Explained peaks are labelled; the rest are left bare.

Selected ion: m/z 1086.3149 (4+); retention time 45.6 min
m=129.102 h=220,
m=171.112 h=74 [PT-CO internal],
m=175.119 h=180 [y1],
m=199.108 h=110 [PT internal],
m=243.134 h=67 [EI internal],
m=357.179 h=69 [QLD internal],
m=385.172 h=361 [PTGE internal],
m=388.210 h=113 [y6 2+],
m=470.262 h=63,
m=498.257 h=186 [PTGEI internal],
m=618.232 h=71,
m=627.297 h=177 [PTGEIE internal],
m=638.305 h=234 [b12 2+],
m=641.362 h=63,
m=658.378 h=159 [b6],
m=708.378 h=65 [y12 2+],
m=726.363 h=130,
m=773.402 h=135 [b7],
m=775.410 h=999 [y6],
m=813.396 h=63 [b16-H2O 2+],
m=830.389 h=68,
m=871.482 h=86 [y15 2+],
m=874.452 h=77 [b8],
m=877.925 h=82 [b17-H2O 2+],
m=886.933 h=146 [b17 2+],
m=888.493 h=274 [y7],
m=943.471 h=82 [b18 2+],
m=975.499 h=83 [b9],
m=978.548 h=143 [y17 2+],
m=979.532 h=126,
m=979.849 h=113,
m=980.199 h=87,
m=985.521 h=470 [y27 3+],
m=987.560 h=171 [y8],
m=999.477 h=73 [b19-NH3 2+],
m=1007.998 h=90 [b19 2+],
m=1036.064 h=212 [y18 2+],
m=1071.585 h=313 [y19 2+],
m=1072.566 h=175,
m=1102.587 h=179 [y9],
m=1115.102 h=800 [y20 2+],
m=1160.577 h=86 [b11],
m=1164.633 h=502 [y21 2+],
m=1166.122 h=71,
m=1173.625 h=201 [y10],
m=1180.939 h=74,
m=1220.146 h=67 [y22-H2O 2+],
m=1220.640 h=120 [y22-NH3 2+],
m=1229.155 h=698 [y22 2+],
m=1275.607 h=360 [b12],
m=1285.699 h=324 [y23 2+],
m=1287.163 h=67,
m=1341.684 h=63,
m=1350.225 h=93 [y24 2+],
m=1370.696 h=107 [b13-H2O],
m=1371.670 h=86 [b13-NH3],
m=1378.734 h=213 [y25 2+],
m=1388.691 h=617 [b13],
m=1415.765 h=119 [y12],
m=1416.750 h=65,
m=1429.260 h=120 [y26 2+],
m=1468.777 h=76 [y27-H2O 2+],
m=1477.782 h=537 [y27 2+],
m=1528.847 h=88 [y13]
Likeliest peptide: LKTDTVDTTNADLPTGEIEVSADTLNVINKADVLPFQLDR, confident
Chemical formula: C188H309N49O68 | Calculated mass: 4341.2228 Da | Mass error: +1.8 ppm | Share of listed intensity explained: 88% | Protein match: Aspartate--tRNA(Asp/Asn) ligase (aspS, B2UKU7) | Location: 83-122 | Taxon: Akkermansia muciniphila | Residues the ladder does not order: L1-V6, N10-A11, T24-L25, N26-V27, N29-K30, P35-D39

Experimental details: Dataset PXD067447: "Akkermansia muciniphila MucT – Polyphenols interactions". In terms of species, the sample is from Akkermansia muciniphila ATCC BAA-835. Recorded for this sample: strain: MucT (ATCC BAA-835); material: cells; medium: basal medium; treatment: vehicle control; time: 21 h. Protein cleavage by trypsin. These are HCD spectra acquired on Orbitrap Exploris 480.